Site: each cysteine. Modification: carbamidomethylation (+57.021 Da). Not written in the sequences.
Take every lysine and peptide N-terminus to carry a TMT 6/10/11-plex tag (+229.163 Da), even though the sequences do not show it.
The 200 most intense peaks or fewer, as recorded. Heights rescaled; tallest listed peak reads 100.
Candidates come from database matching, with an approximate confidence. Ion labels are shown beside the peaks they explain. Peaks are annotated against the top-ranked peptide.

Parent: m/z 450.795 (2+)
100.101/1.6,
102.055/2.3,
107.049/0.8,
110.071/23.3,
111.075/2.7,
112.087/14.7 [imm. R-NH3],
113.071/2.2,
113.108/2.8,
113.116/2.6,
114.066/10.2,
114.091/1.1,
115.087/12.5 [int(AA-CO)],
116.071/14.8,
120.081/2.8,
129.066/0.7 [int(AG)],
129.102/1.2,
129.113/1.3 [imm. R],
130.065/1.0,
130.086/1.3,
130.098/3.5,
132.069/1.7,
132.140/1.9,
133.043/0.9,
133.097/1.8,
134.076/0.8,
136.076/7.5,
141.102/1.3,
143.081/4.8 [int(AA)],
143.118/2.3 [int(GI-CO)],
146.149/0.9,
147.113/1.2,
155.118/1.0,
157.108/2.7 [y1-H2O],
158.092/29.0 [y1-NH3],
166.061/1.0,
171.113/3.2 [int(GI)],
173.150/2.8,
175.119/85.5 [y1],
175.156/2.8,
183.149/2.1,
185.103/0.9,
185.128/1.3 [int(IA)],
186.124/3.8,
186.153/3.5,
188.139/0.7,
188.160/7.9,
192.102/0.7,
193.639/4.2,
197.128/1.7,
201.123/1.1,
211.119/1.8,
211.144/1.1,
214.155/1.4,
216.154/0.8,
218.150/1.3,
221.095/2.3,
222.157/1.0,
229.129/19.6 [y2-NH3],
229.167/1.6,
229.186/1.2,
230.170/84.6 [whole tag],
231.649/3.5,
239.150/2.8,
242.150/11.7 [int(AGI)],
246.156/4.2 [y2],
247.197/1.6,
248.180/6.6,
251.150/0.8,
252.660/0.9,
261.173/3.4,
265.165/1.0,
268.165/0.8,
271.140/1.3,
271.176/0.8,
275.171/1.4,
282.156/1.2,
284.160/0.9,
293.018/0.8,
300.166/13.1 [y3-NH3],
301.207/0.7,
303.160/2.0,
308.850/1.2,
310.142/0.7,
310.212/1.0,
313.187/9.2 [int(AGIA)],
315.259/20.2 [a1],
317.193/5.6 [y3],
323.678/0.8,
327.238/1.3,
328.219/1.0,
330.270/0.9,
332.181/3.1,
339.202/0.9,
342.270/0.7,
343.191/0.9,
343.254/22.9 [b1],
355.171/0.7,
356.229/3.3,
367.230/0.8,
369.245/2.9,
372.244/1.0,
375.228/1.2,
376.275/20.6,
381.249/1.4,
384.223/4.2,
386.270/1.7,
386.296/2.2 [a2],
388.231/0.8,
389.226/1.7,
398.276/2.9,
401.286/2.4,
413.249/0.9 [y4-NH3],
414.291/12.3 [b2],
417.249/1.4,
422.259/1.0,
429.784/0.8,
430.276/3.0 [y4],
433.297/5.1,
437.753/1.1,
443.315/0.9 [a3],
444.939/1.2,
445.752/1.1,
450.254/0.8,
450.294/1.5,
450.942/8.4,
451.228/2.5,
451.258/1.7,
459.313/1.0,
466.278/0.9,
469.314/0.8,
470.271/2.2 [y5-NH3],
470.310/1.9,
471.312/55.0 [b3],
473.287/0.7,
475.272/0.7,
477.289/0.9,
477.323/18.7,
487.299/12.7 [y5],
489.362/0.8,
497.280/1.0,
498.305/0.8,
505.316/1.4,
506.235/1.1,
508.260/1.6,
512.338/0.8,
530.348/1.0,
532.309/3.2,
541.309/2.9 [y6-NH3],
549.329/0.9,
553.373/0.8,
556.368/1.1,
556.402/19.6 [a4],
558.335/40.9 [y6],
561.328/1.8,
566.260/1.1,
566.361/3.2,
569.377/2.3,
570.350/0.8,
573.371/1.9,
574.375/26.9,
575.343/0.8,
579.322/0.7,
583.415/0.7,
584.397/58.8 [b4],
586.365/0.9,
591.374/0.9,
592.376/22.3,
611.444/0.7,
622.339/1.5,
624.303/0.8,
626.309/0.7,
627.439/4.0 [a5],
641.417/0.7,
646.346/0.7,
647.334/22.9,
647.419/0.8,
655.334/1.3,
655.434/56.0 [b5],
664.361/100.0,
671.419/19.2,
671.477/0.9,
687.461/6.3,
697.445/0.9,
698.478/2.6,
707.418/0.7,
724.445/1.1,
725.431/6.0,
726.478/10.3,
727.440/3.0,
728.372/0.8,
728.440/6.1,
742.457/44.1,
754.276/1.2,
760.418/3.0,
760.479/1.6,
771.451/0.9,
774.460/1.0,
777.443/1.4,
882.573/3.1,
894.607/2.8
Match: IAGIAAR, probability 99%
Elemental formula: C37[13C]4H74N11[15N]O10
Monoisotopic mass: 899.5755 Da
Intensity explained: 51%
Backbone bonds with an ion: 6 of 6

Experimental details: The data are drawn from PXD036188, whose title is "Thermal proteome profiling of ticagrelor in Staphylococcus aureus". Sample source (organism): Staphylococcus aureus. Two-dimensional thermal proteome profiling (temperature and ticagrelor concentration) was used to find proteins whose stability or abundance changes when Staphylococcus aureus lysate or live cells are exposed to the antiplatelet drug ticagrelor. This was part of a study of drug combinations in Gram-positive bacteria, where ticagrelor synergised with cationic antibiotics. Recorded for this sample: tmt mix: ticagrelor doses and temperatures (2D thermal proteome profiling). Protease used: trypsin. Instrument of acquisition: Q Exactive.